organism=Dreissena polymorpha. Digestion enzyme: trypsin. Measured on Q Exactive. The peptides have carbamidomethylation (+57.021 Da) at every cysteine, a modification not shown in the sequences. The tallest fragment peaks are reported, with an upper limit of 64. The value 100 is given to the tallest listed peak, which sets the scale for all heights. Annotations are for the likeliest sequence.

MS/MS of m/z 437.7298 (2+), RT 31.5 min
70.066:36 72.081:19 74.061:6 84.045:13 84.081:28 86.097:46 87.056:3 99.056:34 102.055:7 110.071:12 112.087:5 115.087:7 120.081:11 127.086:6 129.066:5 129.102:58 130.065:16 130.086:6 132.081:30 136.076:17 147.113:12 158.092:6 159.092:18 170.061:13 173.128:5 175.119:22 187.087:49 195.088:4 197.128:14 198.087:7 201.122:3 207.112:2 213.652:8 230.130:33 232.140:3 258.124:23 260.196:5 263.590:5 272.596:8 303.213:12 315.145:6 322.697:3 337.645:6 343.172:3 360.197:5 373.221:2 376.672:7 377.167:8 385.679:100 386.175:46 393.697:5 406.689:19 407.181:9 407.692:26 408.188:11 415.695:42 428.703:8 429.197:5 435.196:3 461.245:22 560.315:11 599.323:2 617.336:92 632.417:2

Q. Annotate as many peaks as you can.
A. 175.119 is y1; 232.140 is y2; 360.197 is y3; 461.245 is y4; 560.315 is y5; 617.336 is y6; 258.124 is b2; 315.145 is b3; 158.092 is y1-NH3; 343.172 is y3-NH3; 599.323 is y6-H2O; 393.697 is y7-NH3 2+; 230.130 is a2; 72.081 is V immonium; 74.061 is T immonium; 84.045 is Q-NH3 immonium; 112.087 is R-NH3 immonium; 159.092 is W immonium

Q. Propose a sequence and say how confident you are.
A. {"AWGVTQGR": 0.99}

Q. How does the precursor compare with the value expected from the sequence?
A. Taking 437.7301 as the calculated m/z, the error equals -0.7 ppm.